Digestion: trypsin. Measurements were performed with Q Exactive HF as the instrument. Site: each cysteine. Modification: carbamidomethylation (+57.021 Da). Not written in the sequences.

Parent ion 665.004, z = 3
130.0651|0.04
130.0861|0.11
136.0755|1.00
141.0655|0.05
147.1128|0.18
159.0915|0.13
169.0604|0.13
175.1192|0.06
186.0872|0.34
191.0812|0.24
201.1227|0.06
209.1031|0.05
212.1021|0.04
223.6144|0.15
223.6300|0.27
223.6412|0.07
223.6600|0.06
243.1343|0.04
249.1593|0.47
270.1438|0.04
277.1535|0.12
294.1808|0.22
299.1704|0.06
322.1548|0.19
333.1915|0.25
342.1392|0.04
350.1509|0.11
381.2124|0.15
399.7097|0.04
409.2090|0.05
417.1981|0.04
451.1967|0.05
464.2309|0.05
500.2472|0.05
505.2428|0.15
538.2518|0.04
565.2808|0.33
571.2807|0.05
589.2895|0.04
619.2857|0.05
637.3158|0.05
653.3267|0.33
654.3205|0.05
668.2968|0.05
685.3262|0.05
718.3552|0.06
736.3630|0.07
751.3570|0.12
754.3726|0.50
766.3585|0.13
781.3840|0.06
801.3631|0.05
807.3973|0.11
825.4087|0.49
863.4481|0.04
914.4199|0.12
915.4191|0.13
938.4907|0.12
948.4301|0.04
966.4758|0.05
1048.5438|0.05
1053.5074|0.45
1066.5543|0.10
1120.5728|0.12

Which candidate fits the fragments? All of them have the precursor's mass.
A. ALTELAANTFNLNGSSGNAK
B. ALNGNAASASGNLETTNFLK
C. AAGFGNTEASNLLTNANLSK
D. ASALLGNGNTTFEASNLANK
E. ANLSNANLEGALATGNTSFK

Choice E (ANLSNANLEGALATGNTSFK).

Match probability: 99%
Annotated peaks: {"130.0861": "y1-NH3", "147.1128": "y1", "169.0604": "b2-NH3", "186.0872": "b2", "277.1535": "y2-NH3", "294.1808": "y2", "299.1704": "b3", "381.2124": "y3", "500.2472": "b5", "571.2807": "b6", "589.2895": "y12-H2O²⁺", "653.3267": "y6", "668.2968": "b7-NH3", "685.3262": "b7", "736.3630": "y7-H2O", "754.3726": "y7", "781.3840": "b8-NH3", "807.3973": "y8-H2O", "825.4087": "y8", "938.4907": "y9", "1048.5438": "y11-H2O", "1066.5543": "y11"}